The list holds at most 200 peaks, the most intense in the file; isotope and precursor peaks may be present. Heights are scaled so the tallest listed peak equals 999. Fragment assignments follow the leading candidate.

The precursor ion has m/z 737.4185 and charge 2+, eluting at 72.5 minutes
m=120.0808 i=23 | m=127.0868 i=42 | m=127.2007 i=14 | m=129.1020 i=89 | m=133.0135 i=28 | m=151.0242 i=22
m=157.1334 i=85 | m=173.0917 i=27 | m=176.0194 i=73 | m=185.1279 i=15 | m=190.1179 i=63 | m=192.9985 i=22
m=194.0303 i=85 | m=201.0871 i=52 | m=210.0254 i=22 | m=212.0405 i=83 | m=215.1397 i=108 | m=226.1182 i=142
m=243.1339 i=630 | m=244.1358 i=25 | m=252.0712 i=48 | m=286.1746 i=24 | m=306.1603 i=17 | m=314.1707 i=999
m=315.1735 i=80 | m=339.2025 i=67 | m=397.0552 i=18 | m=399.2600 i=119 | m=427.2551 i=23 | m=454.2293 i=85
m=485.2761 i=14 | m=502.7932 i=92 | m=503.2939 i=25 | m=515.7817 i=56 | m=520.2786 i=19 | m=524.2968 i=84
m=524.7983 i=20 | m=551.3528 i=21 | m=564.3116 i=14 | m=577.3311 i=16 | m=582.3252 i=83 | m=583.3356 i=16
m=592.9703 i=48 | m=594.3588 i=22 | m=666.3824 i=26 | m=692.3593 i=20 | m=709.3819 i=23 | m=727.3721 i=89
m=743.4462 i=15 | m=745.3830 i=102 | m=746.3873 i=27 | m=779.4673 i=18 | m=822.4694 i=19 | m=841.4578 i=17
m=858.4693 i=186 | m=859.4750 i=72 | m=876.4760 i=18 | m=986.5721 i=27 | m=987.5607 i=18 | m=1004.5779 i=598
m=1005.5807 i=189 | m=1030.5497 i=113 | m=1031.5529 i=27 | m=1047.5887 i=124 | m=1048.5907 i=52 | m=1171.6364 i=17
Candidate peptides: unknown
Observed mass: 1472.822 Da

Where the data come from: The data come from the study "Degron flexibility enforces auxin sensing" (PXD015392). Species: Arabidopsis thaliana. The protein sample was treated with trypsin for digestion. Instrument | Q Exactive Plus.